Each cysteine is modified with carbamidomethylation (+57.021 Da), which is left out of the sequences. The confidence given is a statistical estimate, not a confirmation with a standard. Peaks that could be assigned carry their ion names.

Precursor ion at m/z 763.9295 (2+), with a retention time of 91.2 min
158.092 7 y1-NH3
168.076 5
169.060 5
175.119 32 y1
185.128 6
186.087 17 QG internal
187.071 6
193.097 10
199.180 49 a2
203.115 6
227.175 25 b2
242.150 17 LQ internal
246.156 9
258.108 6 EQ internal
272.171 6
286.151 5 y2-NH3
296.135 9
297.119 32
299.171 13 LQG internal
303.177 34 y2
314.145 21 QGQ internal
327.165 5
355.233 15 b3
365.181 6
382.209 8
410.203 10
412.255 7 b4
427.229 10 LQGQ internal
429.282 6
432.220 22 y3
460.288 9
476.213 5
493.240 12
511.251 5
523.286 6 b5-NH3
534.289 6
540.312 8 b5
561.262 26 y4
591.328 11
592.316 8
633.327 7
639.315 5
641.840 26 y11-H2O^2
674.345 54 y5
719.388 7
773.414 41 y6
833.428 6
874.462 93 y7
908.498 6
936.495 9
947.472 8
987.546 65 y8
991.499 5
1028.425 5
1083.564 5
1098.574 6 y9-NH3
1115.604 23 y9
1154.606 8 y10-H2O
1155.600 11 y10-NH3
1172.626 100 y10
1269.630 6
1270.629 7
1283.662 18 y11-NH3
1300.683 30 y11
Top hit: LLQGQLTVLEEQR, 99%
Mods: none | Formula: C66H115N19O22 | Monoisotopic mass: 1525.8464 Da | Bond coverage: 11 of 12 | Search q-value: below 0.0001 | From protein: Uncharacterized protein (SPO3325, Q5LN87) | Protein's organism: Ruegeria pomeroyi | Order not shown by the fragments: none

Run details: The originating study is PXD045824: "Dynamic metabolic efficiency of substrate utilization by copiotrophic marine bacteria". Species in the dataset: Alteromonas macleodii and Ruegeria pomeroyi DSS-3. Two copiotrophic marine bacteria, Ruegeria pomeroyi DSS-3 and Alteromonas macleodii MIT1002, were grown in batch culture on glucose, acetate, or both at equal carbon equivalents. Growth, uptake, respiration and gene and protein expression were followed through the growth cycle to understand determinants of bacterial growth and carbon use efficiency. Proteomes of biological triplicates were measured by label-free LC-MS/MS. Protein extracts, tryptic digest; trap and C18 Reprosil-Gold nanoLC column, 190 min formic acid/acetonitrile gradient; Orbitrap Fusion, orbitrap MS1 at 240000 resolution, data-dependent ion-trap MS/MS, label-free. The sample: strain: DSS-3; material: cells; medium: acetate. Protein digestion was performed with trypsin. The experiment used Orbitrap Fusion as its mass spectrometer.